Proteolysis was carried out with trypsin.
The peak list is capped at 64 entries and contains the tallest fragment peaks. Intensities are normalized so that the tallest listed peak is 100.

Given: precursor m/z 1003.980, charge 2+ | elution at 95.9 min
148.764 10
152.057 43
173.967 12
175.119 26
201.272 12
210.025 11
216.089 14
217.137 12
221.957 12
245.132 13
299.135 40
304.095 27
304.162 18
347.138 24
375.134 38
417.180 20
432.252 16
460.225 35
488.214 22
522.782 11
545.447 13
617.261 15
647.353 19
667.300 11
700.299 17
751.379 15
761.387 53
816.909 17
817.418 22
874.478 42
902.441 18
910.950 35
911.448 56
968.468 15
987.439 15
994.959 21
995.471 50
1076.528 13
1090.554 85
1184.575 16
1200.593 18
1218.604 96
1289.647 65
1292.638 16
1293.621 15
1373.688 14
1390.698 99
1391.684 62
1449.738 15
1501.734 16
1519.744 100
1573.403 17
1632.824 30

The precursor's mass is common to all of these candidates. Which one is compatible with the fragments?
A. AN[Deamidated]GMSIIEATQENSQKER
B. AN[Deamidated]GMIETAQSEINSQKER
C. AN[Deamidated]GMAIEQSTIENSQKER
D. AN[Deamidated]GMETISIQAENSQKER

Candidate B, AN[Deamidated]GMIETAQSEINSQKER.

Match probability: 0.98
Assigned peaks:
  175.119 y1
  217.137 int MI-CO
  245.132 int MI
  304.095 int N[Deamidated]GM
  304.162 y2
  347.138 a4
  375.134 b4
  417.180 int N[Deamidated]GMI
  432.252 y3
  460.225 a5
  488.214 b5
  617.261 b6
  647.353 y5
  700.299 b7-H2O
  751.379 y13-H2O²⁺
  761.387 y6
  816.909 y14²⁺
  817.418 y14²⁺ 13C
  874.478 y7
  902.441 y16-NH3²⁺
  910.950 y16²⁺
  911.448 y16²⁺ 13C
  968.468 y17²⁺
  994.959 precursor-H2O²⁺
  995.471 precursor-NH3²⁺
  1090.554 y9
  1200.593 y10-H2O
  1218.604 y10
  1289.647 y11
  1373.688 y12-NH3
  1390.698 y12
  1501.734 y13-H2O
  1519.744 y13
  1632.824 y14